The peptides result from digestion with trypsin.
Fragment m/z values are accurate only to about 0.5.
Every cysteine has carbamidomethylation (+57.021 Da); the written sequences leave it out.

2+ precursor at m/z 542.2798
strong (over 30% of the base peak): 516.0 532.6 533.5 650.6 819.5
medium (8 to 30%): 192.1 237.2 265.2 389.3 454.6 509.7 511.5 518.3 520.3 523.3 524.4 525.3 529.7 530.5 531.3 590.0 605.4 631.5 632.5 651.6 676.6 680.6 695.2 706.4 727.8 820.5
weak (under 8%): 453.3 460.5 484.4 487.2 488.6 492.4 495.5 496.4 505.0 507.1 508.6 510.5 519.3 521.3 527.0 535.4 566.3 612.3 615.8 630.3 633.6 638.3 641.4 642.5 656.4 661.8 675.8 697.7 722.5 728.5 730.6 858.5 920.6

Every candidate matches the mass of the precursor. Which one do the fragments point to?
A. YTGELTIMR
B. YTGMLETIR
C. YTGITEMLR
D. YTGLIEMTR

YTGMLETIR, option B. Ion matches (b and y): 6 for A, 10 for B, 4 for C and 4 for D.

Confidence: 0.99
Matched peaks: 237.2 a2+, 265.2 b2+, 389.3 y3+, 453.3 b4+, 518.3 y4+, 519.3 y4+ iso1, 533.5 precursor-H2O++, 566.3 b5+, 631.5 y5+, 632.5 y5+ iso1, 819.5 y7+, 820.5 y7+ iso1, 920.6 y8+